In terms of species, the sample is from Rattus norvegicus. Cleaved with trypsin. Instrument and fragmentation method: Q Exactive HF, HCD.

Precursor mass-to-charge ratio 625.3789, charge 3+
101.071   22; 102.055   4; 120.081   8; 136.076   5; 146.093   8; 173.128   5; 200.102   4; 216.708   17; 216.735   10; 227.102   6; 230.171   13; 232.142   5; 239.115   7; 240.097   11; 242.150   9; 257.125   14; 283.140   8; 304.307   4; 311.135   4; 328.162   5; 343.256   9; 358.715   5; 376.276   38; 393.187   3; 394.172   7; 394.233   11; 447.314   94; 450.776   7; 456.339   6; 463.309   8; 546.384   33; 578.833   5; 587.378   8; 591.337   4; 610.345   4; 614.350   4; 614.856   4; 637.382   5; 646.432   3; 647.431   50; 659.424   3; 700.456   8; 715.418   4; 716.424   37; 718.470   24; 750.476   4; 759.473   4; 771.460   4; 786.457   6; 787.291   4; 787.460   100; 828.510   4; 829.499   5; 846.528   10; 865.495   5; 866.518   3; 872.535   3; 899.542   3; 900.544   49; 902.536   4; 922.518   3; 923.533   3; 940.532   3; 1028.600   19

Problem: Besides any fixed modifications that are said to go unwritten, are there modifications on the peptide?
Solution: Yes, the following: a TMT 6/10/11-plex tag on the N-terminus and a TMT 6/10/11-plex tag on K13.

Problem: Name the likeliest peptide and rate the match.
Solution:
  (+229.16)-IIMEAIQQATVAK(+229.16) (0.99)

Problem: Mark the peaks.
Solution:
ion	m/z
b5	787.460
y2	447.314
y4	647.431
b6	900.544
y1	376.276
b4	716.424
y3	546.384
y5	718.470
imm(Q)	101.071
b7	1028.600
internal QQ	257.125
whole tag	230.171
y6	846.528
b1	343.256
internal IQ	242.150
b3	587.378
y5-18	700.456
b2	456.339
y6-17	829.499
internal QQA	328.162
y6-18	828.510
imm(E)	102.055
internal QA	200.102

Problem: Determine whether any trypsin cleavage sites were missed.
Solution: Zero missed sites.

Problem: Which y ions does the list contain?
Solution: y1, y2, y3, y4, y5 and y6.

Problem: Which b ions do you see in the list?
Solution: b1, b2, b3, b4, b5, b6 and b7.